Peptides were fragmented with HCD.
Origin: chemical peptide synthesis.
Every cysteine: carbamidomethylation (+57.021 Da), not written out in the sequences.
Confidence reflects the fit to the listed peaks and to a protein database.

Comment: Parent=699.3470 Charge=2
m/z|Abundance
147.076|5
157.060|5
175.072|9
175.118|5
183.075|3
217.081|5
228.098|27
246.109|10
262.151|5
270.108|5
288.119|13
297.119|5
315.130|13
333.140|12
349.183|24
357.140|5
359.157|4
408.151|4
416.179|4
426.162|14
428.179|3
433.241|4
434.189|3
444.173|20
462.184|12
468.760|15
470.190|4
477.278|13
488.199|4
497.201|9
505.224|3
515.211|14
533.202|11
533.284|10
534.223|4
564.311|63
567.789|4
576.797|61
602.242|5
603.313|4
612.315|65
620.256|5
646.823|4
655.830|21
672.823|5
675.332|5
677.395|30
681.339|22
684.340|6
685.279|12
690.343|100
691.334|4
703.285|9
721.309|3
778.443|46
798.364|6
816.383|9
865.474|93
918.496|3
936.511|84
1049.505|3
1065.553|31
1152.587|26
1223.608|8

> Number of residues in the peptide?
Number of residues: 14.

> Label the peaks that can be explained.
{"175.118": "y1 +R", "262.151": "y2 +S", "349.183": "y3 +S", "477.278": "y4 +K", "564.311": "y5 +S", "677.395": "y6 +I", "778.443": "y7 +T", "865.474": "y8 +S", "433.241": "y8(2+)", "936.511": "y9 +A", "468.760": "y9(2+)", "1065.553": "y10 +E", "533.284": "y10(2+)", "1152.587": "y11 +S", "576.797": "y11(2+)", "612.315": "y12(2+) +A", "655.830": "y13(2+) +S", "175.072": "b2 +SS", "246.109": "b3 +A", "333.140": "b4 +S", "462.184": "b5 +E", "620.256": "b7 +AS", "1049.505": "b11", "918.496": "y9-H2O", "567.789": "y11-H2O(2+)", "603.313": "y12-H2O(2+)", "646.823": "y13-H2O(2+)", "157.060": "b2-H2O", "228.098": "b3-H2O", "315.130": "b4-H2O", "444.173": "b5-H2O", "515.211": "b6-H2O", "602.242": "b7-H2O", "703.285": "b8-H2O", "147.076": "a2", "434.189": "a5", "690.343": "prec-H2O(2+)", "217.081": "int(SE)", "270.108": "int(ASE-H2O)", "288.119": "int(ASE)", "359.157": "int(ASEA)"}

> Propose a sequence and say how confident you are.
SSASEASTISKSSR, very strong

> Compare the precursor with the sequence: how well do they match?
The calculated m/z is 699.3470, so the error is 0.0 ppm.

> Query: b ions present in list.
b2, b3, b4, b5, b7 and b11.

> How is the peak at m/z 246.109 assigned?
m/z 246.109: b3, the first 3 residues (SSA), charge 1+.